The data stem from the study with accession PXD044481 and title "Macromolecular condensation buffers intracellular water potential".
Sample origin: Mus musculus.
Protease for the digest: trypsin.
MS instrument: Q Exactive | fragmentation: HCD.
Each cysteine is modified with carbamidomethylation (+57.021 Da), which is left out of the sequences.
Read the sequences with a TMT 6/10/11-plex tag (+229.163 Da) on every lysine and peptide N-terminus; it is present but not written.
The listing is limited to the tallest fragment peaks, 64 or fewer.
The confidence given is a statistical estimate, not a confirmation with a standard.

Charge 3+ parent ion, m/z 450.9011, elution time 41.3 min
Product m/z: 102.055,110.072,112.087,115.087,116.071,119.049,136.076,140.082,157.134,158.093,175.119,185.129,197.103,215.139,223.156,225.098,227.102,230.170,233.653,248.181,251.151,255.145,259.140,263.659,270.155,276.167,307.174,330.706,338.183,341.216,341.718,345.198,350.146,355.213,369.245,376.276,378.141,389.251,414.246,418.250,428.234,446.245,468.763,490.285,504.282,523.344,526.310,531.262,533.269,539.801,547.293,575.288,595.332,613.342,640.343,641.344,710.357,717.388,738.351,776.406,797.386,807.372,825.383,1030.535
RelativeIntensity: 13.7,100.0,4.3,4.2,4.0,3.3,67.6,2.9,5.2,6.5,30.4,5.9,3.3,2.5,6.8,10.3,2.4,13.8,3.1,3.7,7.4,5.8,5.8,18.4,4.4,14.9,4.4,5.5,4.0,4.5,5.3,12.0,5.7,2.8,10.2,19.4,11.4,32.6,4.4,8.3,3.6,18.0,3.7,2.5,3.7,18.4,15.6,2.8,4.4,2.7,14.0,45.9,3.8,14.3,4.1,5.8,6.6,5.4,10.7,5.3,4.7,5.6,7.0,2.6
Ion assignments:
y1: 175.119
y2: 276.167
y3: 389.251
y4: 526.310
y4^2+: 263.659
y5: 613.342
y5^2+: 307.174
y6: 776.406
b1: 345.198
b2: 446.245
b3: 575.288
b4: 738.351
b5: 825.383
y1-NH3: 158.093
y2-NH3: 259.140
y4-NH3^2+: 255.145
y5-H2O: 595.332
b2-H2O: 428.234
b5-H2O: 807.372
a2: 418.250
a3: 547.293
a4: 710.357
a5: 797.386
int(SH-CO): 197.103
int(LT): 215.139
int(HL-CO): 223.156
int(SH): 225.098
int(HL): 251.151
int(SHL): 338.183
immonium E: 102.055
immonium H: 110.072
immonium R-NH3: 112.087
immonium Y: 136.076
whole tag: 230.170
Potential peptides:
- DTEYSHLTR	99%
Theoretical neutral mass: 1349.6778 Da
Explained intensity: 76%
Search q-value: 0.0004
Protein match: Atrial natriuretic peptide receptor 3 (Npr3, P70180)
Protein positions: 163-171
Protein's organism: Mus musculus
Observed mass: 1349.681 Da